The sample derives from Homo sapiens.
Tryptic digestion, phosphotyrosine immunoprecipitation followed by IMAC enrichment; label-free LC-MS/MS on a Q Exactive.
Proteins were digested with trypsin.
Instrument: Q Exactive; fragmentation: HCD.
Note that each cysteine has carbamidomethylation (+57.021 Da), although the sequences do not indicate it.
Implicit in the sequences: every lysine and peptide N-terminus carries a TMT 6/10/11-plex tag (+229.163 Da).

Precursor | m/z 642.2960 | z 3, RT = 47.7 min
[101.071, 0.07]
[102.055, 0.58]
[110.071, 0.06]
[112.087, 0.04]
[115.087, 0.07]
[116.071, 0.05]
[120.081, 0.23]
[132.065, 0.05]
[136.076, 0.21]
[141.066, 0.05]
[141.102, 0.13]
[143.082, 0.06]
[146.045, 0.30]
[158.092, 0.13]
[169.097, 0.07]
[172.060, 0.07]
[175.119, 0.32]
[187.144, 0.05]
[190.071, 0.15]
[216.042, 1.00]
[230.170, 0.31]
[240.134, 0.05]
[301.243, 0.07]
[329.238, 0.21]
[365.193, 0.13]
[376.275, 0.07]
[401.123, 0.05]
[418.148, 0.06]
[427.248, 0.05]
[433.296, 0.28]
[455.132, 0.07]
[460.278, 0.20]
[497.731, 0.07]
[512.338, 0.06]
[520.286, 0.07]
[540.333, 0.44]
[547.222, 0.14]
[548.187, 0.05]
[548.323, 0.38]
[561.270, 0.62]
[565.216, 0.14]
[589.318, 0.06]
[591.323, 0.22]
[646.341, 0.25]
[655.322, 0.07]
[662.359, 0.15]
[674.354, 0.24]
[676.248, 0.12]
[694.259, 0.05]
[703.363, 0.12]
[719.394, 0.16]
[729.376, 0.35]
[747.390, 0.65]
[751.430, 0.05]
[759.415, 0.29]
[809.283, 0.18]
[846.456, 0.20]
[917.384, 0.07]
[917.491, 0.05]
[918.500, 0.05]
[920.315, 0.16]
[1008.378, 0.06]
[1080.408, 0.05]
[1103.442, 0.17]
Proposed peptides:
1) VMEGTVAAQDEFY(+79.97)R	near certain, 99%
Molecular formula: C78[13C]4H127N19[15N]O29PS | Calculated mass: 1923.8641 Da | Error: +1.1 ppm | Explained intensity: 55% | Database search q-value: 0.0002 | Protein: Tyrosine-protein kinase CSK (CSK, P41240) | Position in protein: 172-185 | Species: Homo sapiens
Labelled peaks: 175.119: y1; 418.148: y2; 565.216: y3; 694.259: y4; 809.283: y5; 1008.378: y7; 329.238: b1; 460.278: b2; 589.318: b3; 646.341: b4; 747.390: b5; 846.456: b6; 917.491: b7; 158.092: y1-NH3; 401.123: y2-NH3; 548.187: y3-NH3; 676.248: y4-H2O; 920.315: y6-NH3; 729.376: b5-H2O; 301.243: a1; 719.394: a5; 101.071: immonium Q; 102.055: immonium E; 112.087: immonium R-NH3; 120.081: immonium F; 136.076: immonium Y; 216.042: immonium Y(ph); 230.170: whole tag; 918.500: b7 isotope